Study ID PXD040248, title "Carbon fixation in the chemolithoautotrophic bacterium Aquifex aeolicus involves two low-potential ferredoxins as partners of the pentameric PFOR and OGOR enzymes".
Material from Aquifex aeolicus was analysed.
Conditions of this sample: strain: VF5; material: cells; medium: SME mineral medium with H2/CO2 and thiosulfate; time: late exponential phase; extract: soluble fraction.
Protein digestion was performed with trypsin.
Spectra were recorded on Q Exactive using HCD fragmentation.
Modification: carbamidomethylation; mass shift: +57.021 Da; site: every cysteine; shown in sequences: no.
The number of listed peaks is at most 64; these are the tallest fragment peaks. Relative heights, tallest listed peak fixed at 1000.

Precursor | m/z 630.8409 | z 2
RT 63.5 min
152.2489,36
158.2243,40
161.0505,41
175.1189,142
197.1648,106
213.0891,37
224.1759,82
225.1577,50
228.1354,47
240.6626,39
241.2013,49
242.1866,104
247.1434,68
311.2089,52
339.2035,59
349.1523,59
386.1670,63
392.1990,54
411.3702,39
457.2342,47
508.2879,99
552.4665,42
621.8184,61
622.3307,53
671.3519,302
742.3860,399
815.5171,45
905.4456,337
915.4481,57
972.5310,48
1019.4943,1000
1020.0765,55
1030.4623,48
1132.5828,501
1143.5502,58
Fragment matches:
1019.4943  y8
1132.5828  y9
742.3860  y6
905.4456  y7
671.3519  y5
175.1189  y1
242.1866  b2
508.2879  y4
224.1759  b2-H2O
339.2035  b3-NH3
349.1523  internal-NYA
622.3307  prec-NH3^2
225.1577  b2-NH3
228.1354  internal-LN
Best candidate: KLNYAYVYAR [firm]
Elemental formula: C60H89N15O15
Calculated mass: 1259.6663 Da
Explained intensity: 75%
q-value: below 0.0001
Protein match: Glutamate synthase subunit alpha (ENJ61_06565, A0A7C5Q2P5)
Position in protein: 183-192
Organism: Aquifex aeolicus